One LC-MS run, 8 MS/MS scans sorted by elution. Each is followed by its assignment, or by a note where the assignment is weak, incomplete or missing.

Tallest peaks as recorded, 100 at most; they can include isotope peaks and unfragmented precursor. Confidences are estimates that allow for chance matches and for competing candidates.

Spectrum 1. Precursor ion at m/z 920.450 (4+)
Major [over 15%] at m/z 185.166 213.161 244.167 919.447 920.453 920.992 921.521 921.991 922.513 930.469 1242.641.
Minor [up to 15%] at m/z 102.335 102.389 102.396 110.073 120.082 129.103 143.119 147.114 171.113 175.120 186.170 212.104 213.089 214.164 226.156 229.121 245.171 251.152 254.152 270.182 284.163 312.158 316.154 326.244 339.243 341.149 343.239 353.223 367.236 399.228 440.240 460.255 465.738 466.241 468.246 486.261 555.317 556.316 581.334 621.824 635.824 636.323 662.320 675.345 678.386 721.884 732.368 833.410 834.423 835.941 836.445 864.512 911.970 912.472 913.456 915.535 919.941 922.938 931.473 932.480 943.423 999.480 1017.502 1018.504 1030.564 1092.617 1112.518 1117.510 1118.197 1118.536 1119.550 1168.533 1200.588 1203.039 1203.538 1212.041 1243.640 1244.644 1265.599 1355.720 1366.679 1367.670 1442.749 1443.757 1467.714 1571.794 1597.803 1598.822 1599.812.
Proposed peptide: VLIPNENENENDKNDKETITTFTSPTGSQPTSR with an M+2 precursor (low, 60%); VLIPNEN(+0.98)ENENDKNDKETITTFTSPTGSQPTSR with an M+1 precursor (very low, 5%); VLIPNENEN(+0.98)ENDKNDKETITTFTSPTGSQPTSR with an M+1 precursor (very low, 5%); VLIPN(+0.98)ENENENDKNDKETITTFTSPTGSQPTSR with an M+1 precursor (very low, 5%)
Identified fragments for the first candidate: 120.082 imm(F), 175.120 y1, 185.166 a2, 186.170 a2 isotope, 213.161 b2, 214.164 b2 isotope, 326.244 b3, 341.149 PNE internal, 460.255 y4, 465.738 y9^2, 466.241 y9^2 isotope, 675.345 y6, 732.368 y7, 833.410 y8, 930.469 y9, 931.473 y9 isotope, 932.480 y9 2nd isotope, 1017.502 y10, 1018.504 y10 isotope, 1366.679 y13, 1467.714 y14

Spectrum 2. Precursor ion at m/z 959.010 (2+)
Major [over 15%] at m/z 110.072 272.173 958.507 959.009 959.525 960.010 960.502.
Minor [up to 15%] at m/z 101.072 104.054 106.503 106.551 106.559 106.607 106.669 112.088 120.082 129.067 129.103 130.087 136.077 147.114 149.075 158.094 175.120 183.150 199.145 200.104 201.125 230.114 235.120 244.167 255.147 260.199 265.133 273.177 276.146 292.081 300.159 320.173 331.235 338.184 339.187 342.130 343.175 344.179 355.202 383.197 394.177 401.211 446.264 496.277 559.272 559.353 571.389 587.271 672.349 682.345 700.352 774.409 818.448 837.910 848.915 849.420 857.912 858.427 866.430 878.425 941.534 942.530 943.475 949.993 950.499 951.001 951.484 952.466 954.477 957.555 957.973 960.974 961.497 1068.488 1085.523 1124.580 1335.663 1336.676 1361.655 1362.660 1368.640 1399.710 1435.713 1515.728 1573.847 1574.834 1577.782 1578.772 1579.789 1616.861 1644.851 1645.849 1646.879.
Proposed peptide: RADQGNQLAYLSVVEPR with an M+1 precursor (moderate, 80%)
Identified fragments: 101.072 imm(Q), 112.088 imm(R-17), 136.077 imm(Y), 158.094 y1-17, 175.120 y1, 255.147 y2-17, 272.173 y2, 273.177 y2 isotope, 343.175 b3, 344.179 b3 isotope, 401.211 y3, 559.272 b10^2, 700.352 b13-17^2, 866.430 b8-17, 949.993 precursor-17^2, 950.499 precursor-17^2 isotope, 951.001 precursor-17^2 2nd isotope, 954.477 b9, 958.507 precursor^2, 959.009 precursor^2 isotope, 1399.710 b13-17, 1573.847 y14, 1644.851 b15, 1645.849 b15 isotope

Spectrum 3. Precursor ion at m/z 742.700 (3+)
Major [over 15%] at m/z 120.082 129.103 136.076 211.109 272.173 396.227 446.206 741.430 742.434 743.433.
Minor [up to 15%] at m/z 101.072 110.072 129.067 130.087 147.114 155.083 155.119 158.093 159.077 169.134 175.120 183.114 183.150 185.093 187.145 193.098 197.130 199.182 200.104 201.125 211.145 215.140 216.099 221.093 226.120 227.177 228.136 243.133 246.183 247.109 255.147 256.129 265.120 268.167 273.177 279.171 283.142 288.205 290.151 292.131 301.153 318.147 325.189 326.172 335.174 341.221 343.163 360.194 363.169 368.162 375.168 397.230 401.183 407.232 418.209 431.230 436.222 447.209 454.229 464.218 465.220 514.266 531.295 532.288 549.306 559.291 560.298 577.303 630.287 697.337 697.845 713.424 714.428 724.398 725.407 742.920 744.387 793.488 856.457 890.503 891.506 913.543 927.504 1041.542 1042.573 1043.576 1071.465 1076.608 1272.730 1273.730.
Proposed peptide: GTDDNDKPIDINALIENDPR with an M+1 precursor (high, 90%)
Theoretical neutral mass: 2224.0608 Da | Bonds covered: 7 of 19 | Source protein: Uncharacterized protein (CAALFM_C102490CA, Q5AIB5) | Position in protein: 85-104 | Residues whose order the peaks leave open: G1-T2, D3-D10, N12-A13, E16-D18
Identified fragments: 158.093 y1-17, 159.077 b2, 175.120 y1, 255.147 y2-17, 272.173 y2, 273.177 y2 isotope, 630.287 y5, 856.457 y7, 1041.542 y9, 1071.465 b10

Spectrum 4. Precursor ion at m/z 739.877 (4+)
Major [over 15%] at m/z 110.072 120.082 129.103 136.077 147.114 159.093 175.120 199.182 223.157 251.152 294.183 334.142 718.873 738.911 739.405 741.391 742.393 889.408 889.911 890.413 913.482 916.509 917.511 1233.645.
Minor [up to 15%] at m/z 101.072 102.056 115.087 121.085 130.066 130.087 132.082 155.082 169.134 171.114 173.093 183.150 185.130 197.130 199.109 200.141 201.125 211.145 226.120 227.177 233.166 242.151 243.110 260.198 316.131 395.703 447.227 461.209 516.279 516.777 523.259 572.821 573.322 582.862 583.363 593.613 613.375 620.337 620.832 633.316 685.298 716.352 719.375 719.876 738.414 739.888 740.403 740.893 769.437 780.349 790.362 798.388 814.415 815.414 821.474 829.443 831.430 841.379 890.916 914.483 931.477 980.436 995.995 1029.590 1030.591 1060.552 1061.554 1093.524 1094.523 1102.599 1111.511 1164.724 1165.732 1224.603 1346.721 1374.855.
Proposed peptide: NRPTSPHLQIYEPQLTWIM(+15.99)SSFHR with an M+2 precursor (high, 85%)
Theoretical neutral mass: 2953.4657 Da | Bonds covered: 10 of 23 | Source protein: Uncharacterized protein (CAALFM_C201690WA, Q5ALU6) | Position in protein: 52-75 | Residues whose order the peaks leave open: N1-R2, P3-H7, L8-Q9, Y11-E12, P13-Q14, L15-W17, S20-H23
Identified fragments: 101.072 imm(Q), 102.056 imm(E), 110.072 imm(H), 120.082 imm(F), 121.085 imm(F) isotope, 136.077 b2^2, 159.093 imm(W), 175.120 y1, 395.703 b7^2, 447.227 y7^2, 516.279 b9^2, 516.777 b9^2 isotope, 572.821 b10^2, 573.322 b10^2 isotope, 633.316 y5, 716.352 y6-64, 718.873 b12^2, 719.375 b12^2 isotope, 719.876 b12^2 2nd isotope, 780.349 y6, 829.443 y7-64, 831.430 b14^2

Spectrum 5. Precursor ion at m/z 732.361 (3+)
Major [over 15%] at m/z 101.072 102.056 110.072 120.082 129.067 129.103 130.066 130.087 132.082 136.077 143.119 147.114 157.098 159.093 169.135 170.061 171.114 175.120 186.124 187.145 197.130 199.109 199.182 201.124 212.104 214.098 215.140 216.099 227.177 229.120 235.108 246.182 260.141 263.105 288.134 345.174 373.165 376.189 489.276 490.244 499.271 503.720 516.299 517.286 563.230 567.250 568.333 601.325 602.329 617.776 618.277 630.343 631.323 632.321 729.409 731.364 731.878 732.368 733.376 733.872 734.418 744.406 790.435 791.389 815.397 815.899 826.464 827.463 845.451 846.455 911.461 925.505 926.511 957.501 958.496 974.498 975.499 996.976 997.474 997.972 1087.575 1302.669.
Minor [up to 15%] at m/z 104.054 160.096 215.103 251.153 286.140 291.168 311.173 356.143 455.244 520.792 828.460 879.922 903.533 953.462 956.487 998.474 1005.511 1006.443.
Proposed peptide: WWFDKESQLETLNENVR with an M+1 precursor (very high, 99%)
Theoretical neutral mass: 2193.0491 Da | Bonds covered: 9 of 16 | Source protein: Sphingolipid transporter (NCR1, A0A1D8PFW9) | Position in protein: 432-448 | Residues whose order the peaks leave open: F3-E6, S7-Q8, E14-V16
Identified fragments: 101.072 imm(Q), 102.056 imm(E), 120.082 imm(F), 159.093 imm(W), 160.096 imm(W) isotope, 175.120 y1, 345.174 a2, 373.165 b2, 499.271 y4-18, 517.286 y4, 631.323 y5, 632.321 y5 isotope, 744.406 y6, 845.451 y7, 846.455 y7 isotope, 911.461 y15^2, 956.487 y8-18, 974.498 y8, 975.499 y8 isotope, 1087.575 y9, 1302.669 y11

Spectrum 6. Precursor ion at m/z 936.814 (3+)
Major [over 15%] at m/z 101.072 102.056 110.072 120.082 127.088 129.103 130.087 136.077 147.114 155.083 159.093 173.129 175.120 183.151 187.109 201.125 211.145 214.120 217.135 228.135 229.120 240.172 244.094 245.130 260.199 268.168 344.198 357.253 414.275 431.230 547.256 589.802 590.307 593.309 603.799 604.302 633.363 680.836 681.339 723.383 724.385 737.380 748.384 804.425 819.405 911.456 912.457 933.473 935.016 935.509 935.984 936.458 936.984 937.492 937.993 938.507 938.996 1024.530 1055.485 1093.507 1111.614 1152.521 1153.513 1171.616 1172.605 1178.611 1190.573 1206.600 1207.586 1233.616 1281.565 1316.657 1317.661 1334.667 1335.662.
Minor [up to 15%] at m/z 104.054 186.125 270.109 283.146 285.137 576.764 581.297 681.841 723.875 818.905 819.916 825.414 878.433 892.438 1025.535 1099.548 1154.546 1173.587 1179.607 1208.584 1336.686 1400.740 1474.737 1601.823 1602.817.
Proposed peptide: VDQSTHRPDGIPGIYFLYDFEPIK with an M+1 precursor (very high, 99%)
Theoretical neutral mass: 2806.3966 Da | Bonds covered: 12 of 23 | Source protein: Endoplasmic reticulum-Golgi intermediate compartment protein (CAALFM_C304780CA, Q5ANG2) | Position in protein: 260-283 | Residues whose order the peaks leave open: V1-G10, P12-G13, F20-E21
Identified fragments: 101.072 imm(Q), 102.056 imm(E), 110.072 imm(H), 120.082 imm(F), 129.103 y1-18, 130.087 y1-17, 136.077 imm(Y), 147.114 y1, 187.109 a2, 260.199 y2, 268.168 GIP internal, 270.109 PDG internal, 357.253 y3, 431.230 PGIY internal, 547.256 b10^2, 603.799 b11^2, 604.302 b11^2 isotope, 633.363 y5, 680.836 b13^2, 681.339 b13^2 isotope, 681.841 b13^2 2nd isotope, 737.380 b14^2, 748.384 y6, 818.905 b15^2, 819.405 b15^2 isotope, 892.438 b16^2, 911.456 y7, 912.457 y7 isotope, 1024.530 y8, 1025.535 y8 isotope, 1093.507 b10, 1171.616 y9, 1206.600 b11, 1316.657 y10-18, 1317.661 y10-18 isotope, 1334.667 y10, 1335.662 y10 isotope, 1601.823 y13, 1602.817 y13 isotope

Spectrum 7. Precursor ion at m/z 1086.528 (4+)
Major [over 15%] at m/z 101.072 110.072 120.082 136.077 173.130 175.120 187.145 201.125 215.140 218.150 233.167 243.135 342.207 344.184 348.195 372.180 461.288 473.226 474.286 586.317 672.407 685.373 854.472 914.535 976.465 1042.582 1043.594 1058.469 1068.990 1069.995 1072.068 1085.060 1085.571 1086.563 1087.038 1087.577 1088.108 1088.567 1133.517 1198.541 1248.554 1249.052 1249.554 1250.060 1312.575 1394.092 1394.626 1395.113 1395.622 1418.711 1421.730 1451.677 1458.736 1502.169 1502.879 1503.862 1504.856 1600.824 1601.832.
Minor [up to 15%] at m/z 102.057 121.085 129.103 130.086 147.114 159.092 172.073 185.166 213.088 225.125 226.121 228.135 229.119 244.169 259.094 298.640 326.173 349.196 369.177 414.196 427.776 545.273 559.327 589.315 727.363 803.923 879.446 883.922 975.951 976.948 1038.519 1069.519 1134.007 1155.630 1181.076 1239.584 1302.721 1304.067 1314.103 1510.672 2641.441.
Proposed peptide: TLEELVELGNLETIYQTEEWGEVEDTHDVDKHDWLR with an M+2 precursor (high, 85%)
Theoretical neutral mass: 4340.0397 Da | Bonds covered: 15 of 35 | Source protein: ATP synthase complex assembly protein (CAALFM_C102290CA, A0A1D8PCP8) | Position in protein: 356-391 | Residues whose order the peaks leave open: T1-L2, E7-I14, T17-E18, G21-D30, K31-H32, W34-L35
Identified fragments: 101.072 imm(Q), 102.057 imm(E), 110.072 imm(H), 136.077 imm(Y), 159.092 imm(W), 175.120 y1, 187.145 a2, 215.140 b2, 326.173 b3-18, 342.207 ELV internal, 344.184 b3, 372.180 LEE internal, 473.226 b4, 474.286 y3, 586.317 b5, 589.315 y4, 685.373 b6, 854.472 y6, 975.951 y16^2, 1068.990 y17^2, 1133.517 y18^2, 1248.554 y20^2, 1249.052 y20^2 isotope, 1249.554 y20^2 2nd isotope, 1250.060 y20^2 3rd isotope, 1304.067 y21-17^2, 1312.575 y21^2, 1394.092 y22^2

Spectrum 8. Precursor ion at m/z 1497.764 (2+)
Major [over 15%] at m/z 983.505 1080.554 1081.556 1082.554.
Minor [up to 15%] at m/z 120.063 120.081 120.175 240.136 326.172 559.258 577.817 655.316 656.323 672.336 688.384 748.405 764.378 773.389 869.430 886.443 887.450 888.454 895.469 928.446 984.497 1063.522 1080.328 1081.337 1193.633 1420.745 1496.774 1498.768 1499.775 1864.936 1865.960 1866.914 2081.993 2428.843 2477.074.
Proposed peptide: LGSLFTFFSEPAFENLLPPPPPEQYR with an M+1 precursor (low, 60%)
Identified fragments: 120.081 imm(F), 240.136 b3-18, 672.336 PAFENL internal, 748.405 b7-18, 869.430 y7-17, 886.443 y7, 887.450 y7 isotope, 888.454 y7 2nd isotope, 895.469 b8-18, 983.505 y8, 1063.522 y9-17, 1080.554 y9, 1081.556 y9 isotope, 1082.554 y9 2nd isotope, 1193.633 y10, 1420.745 y12, 1864.936 y16

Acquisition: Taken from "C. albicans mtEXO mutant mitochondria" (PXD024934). Material from Candida albicans was analysed. Experimental condition: material: isolated mitochondria; extract: FASP trypsin digest. The digestion used trypsin. The instrument in this experiment was LTQ Orbitrap Elite; ions were fragmented by HCD.